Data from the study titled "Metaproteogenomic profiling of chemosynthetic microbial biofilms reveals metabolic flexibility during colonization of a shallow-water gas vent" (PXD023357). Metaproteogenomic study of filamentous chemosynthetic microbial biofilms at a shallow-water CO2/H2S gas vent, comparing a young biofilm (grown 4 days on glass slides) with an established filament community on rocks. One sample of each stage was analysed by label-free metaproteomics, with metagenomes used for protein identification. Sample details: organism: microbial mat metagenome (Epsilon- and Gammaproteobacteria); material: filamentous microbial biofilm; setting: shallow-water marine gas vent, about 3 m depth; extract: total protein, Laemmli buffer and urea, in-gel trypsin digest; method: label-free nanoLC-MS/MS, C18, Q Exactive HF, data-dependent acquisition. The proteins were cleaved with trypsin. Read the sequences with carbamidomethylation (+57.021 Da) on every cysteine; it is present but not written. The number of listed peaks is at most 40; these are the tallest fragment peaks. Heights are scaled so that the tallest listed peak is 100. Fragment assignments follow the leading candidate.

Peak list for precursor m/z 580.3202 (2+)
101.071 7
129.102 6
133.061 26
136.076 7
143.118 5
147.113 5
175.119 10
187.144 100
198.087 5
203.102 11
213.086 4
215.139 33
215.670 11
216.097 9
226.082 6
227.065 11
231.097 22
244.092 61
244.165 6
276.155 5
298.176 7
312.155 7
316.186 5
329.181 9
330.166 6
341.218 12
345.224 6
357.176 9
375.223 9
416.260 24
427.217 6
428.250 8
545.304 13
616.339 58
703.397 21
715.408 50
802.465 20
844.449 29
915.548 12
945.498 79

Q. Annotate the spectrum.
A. y1 175.119, a2 187.144, int(TE-28) 203.102, int(TE-18) 213.086, b2 215.139, int(TE) 231.097, b3-18 298.176, int(TEV-18) 312.155, b3 316.186, int(TEV) 330.166, y3 345.224, y4 416.260, b4-18 427.217, y5 545.304, y6 616.339, y7 715.408, y8 844.449, y9 945.498

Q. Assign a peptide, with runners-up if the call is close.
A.
1. TLTEVAEAGLR, probability 0.99

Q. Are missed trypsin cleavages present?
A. None.

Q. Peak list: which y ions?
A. y1, y3, y4, y5, y6, y7, y8 and y9.

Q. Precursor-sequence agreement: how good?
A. Calculated m/z 580.3195 implies an error of +1.2 ppm.

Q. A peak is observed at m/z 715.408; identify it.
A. The peak at m/z 715.408 comes from y7, that is, the last 7 residues (VAEAGLR), charge 1+.